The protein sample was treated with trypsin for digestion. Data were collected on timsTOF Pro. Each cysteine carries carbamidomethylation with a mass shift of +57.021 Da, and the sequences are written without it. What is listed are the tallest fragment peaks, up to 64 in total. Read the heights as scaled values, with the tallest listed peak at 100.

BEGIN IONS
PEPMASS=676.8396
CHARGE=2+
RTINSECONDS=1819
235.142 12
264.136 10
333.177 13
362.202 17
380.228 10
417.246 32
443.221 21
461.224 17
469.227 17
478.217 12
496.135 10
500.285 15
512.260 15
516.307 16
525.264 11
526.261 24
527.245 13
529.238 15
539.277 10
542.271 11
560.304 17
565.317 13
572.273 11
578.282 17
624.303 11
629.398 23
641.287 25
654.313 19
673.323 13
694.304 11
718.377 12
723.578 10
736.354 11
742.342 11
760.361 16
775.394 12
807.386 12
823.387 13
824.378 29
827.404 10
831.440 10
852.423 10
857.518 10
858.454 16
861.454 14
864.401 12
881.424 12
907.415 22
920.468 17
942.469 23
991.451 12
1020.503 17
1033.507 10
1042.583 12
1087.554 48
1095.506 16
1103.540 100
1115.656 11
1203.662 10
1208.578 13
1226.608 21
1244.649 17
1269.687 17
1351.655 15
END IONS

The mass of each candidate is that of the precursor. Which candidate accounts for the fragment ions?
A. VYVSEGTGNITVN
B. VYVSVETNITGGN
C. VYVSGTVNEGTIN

Candidate A. A count of matched b and y ions gives 9 for A, 2 for B and 2 for C.

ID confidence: confident, 99%
Explained peaks: a2 (235.142) | y3 (333.177) | b3 (362.202) | y5 (560.304) | b5 (578.282) | y7 (718.377) | b7 (736.354) | y8 (775.394) | b9 (907.415) | b10 (1020.503) | b11-H2O (1103.540)